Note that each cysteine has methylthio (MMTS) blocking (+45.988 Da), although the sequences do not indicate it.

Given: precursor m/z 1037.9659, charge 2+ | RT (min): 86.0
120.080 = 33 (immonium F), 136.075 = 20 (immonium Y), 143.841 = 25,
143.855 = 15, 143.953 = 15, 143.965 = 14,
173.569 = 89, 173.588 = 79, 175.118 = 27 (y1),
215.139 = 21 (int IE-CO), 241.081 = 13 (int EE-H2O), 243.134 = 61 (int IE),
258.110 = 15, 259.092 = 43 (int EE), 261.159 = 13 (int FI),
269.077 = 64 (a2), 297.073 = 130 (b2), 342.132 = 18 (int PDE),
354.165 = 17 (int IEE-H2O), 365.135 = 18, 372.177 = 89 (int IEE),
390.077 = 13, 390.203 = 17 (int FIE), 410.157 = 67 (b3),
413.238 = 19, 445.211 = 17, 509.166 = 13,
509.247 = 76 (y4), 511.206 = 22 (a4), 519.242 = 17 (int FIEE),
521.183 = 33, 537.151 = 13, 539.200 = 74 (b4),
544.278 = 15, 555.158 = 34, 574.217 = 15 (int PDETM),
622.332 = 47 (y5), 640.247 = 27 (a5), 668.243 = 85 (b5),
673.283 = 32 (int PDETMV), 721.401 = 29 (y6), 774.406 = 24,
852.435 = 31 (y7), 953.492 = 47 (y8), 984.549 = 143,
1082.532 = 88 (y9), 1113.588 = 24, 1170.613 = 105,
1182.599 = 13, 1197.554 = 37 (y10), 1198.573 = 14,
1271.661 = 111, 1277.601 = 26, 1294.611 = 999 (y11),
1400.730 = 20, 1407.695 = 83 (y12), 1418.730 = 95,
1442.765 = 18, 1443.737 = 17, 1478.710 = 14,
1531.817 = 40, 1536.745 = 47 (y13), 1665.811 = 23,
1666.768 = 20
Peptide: CFIEEIPDETMVIGNYR, 99%
Theoretical neutral mass: 2073.9210 Da | Precursor error: -1.8 ppm | Explained intensity: 68% | Bond coverage: 13 of 16 | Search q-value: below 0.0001

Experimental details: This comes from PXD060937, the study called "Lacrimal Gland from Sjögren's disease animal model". Origin (species): Mus musculus. Recorded for this sample: material: lacrimal gland; strain: BALB/c; health: healthy control; time: 38 weeks of age; extract: urea lysate, S-Trap tryptic digest. The protein sample was treated with trypsin for digestion. MS instrument: Orbitrap Fusion ETD | fragmentation: HCD.